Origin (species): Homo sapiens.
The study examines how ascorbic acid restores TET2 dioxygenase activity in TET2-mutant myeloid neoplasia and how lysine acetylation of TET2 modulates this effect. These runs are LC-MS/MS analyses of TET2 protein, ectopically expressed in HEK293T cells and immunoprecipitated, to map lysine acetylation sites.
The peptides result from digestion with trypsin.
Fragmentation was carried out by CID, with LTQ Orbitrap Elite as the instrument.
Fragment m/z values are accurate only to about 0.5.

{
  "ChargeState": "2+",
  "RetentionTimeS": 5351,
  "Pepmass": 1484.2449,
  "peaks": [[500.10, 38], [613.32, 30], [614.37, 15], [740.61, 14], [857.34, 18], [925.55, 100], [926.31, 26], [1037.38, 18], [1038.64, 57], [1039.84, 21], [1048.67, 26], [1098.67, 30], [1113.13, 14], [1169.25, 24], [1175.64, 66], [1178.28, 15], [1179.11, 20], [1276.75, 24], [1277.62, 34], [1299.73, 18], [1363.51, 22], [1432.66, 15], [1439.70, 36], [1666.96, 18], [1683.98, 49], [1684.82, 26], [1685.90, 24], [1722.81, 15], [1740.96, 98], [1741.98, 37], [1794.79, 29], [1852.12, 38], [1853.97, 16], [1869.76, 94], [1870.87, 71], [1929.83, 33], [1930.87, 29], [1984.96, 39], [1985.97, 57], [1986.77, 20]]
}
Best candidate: unknown
Observed mass: 2966.475 Da